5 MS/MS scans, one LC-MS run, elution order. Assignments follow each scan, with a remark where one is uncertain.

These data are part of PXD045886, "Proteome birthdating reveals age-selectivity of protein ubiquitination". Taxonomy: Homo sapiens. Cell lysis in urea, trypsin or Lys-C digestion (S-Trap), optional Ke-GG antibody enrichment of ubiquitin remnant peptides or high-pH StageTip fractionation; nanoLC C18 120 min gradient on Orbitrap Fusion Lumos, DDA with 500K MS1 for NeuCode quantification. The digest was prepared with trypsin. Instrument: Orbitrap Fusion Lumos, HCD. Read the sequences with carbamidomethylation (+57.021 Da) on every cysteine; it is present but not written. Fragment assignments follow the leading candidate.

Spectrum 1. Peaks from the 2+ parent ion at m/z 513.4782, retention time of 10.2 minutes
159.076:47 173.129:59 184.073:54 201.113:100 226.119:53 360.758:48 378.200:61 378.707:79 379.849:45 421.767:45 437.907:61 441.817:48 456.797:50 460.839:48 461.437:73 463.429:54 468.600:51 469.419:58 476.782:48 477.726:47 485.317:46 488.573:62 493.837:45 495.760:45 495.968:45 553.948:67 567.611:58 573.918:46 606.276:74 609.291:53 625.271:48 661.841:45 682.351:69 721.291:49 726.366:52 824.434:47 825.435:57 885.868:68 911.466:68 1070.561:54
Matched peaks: no assignments
Possible sequences: unidentified
Measured neutral mass: 1024.942 Da

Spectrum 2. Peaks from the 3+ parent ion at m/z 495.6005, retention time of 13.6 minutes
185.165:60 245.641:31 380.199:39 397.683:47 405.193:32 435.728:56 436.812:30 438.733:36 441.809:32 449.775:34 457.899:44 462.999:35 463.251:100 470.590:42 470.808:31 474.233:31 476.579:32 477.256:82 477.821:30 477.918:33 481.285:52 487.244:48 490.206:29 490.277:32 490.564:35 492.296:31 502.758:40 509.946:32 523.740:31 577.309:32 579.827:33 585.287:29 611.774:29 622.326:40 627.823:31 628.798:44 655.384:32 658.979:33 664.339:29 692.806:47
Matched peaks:
490.277: y4
245.641: y4 2+
577.309: y5 +S
664.339: y6 +S
487.244: y9 2+ +PDP
627.823: y11-H2O 2+
185.165: a2
Possible sequences:
  LVK[+114.0429]GPDPSSPAFR, 70%
Measured neutral mass: 1483.780 Da

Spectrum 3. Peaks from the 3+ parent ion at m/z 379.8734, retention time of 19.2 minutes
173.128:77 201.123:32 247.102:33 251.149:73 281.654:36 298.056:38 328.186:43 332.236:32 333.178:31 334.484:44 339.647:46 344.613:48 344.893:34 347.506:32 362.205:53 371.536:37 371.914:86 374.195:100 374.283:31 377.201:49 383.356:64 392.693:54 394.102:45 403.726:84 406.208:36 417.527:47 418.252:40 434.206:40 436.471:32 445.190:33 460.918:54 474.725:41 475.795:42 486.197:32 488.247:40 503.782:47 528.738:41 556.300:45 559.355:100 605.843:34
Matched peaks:
556.300: y4
403.726: y6 2+ +HL
503.782: y8 2+ +SI
374.195: parent-NH3 3+
Possible sequences:
  MSIHLIHMR, 40%
Measured neutral mass: 1136.598 Da

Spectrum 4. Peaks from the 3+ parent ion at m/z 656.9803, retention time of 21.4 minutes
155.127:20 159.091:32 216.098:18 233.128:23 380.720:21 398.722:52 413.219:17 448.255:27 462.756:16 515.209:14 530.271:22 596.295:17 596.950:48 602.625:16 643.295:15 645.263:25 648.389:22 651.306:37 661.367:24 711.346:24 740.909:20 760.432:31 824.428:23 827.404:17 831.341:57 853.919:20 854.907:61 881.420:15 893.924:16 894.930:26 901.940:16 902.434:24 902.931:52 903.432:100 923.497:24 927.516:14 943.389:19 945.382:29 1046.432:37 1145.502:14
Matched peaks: no assignments
Possible sequences: unidentified
Measured neutral mass: 1967.919 Da

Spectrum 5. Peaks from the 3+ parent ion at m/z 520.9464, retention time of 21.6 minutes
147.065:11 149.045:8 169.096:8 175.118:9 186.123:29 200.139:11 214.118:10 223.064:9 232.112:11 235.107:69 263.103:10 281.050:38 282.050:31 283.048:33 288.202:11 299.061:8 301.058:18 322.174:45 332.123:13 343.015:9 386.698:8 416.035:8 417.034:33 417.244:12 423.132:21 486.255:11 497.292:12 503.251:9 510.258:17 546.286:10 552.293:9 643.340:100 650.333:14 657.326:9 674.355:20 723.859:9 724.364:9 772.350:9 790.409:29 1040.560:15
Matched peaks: no assignments
Possible sequences: not identified
Measured neutral mass: 1559.817 Da